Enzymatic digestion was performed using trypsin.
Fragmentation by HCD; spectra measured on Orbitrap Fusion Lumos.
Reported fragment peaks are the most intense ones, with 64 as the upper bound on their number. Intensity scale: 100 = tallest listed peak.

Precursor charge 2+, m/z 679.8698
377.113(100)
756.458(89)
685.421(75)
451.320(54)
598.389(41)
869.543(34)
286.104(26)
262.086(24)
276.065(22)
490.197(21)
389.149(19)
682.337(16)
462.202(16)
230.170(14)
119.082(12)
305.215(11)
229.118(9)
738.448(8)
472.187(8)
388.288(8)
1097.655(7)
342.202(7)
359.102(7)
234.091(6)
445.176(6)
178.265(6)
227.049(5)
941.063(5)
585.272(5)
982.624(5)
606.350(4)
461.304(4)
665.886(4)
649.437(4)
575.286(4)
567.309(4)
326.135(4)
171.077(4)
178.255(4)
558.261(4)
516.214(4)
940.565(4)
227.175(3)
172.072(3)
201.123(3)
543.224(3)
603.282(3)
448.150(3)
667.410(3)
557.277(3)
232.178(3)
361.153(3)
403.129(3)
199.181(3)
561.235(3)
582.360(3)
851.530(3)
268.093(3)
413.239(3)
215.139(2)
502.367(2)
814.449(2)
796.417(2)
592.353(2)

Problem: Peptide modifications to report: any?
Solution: Yes, record carbamidomethylation on C2 and a TMTpro tag on K9.

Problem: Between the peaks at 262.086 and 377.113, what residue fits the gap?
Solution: Gap of 115.027 observed, consistent with residue mass 115.027 for aspartate (D).

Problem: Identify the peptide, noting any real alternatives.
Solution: {"TC[Carbamidomethyl]DLLASFK[TMTpro]": "very strong"}

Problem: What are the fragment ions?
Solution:
m/z 199.181: int(LL-CO)
m/z 201.123: int(DL-CO)
m/z 227.175: int(LL)
m/z 229.118: int(DL)
m/z 234.091: a2
m/z 262.086: b2
m/z 276.065: int(C[Carbamidomethyl]D)
m/z 305.215: whole tag
m/z 342.202: int(DLL)
m/z 359.102: b3-H2O
m/z 377.113: b3
m/z 389.149: int(C[Carbamidomethyl]DL)
m/z 413.239: int(DLLA)
m/z 451.320: y1
m/z 462.202: a4
m/z 472.187: b4-H2O
m/z 490.197: b4
m/z 575.286: a5
m/z 585.272: b5-H2O
m/z 598.389: y2
m/z 603.282: b5
m/z 667.410: y3-H2O
m/z 685.421: y3
m/z 738.448: y4-H2O
m/z 756.458: y4
m/z 851.530: y5-H2O
m/z 869.543: y5
m/z 982.624: y6
m/z 1097.655: y7